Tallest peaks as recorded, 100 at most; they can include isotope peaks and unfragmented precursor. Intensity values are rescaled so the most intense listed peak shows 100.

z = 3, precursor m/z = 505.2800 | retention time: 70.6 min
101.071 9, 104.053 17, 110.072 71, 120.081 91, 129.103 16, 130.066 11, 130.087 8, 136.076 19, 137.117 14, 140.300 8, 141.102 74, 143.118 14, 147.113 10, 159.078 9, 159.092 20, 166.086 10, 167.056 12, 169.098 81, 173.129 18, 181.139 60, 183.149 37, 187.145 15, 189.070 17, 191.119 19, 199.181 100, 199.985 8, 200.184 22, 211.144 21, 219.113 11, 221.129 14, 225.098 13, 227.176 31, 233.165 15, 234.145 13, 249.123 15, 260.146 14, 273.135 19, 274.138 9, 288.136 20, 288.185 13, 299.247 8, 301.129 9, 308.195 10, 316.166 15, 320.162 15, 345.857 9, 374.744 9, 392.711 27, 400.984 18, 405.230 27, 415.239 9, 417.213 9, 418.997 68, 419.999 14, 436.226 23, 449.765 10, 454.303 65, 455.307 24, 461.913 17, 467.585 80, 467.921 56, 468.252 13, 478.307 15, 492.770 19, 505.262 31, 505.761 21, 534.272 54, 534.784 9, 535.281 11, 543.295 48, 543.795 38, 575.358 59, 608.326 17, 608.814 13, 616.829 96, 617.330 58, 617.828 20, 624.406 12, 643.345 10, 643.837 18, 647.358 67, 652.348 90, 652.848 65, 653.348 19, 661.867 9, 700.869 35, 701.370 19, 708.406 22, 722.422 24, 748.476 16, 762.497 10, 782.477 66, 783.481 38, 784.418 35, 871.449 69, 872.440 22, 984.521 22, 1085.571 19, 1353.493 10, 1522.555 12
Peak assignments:
y1 181.139
y3 405.230
y4 534.272
y5 647.358
y6 784.418
y6^2 392.711
y7 871.449
y7^2 436.226
y8 984.521
y8^2 492.770
y9 1085.571
y9^2 543.295
y10^2 616.829
y11^2 652.348
y12^2 700.869
y12^3 467.585
b2 211.144
y9-NH3^2 534.784
y11-H2O^2 643.345
y11-NH3^2 643.837
a2 183.149
internal PA-CO 141.102
internal PA 169.098
internal AF-CO 191.119
internal AF 219.113
internal FT-CO 221.129
internal SH 225.098
internal FT 249.123
internal PAF 316.166
internal AFT 320.162
internal PAFT 417.213
internal PAFTLS 617.330
Imm-H 110.072
Imm-F 120.081
y12^3 13C 467.921
y12^3 13C2 468.252
y9-NH3^2 13C 535.281
y9^2 13C 543.795
y11^2 13C 652.848
y11^2 13C2 653.348
y12^2 13C 701.370
Top candidate: LPAFTLSHLESHR(+6)
Estimated probability: 99%
Calculated mass: 1512.8144 Da | Mass error: +2.5 ppm | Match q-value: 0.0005 | Protein: BOS complex subunit NCLN (NCLN, Q969V3) | Protein positions: 380-392

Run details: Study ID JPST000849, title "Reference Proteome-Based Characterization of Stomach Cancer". The sample under study is from Homo sapiens. Sample details: strain: SNU-1; material: cells; health: stomach cancer; fraction: fraction 7. Proteolytic enzyme: trypsin. Instrument: Q Exactive; fragmentation: HCD.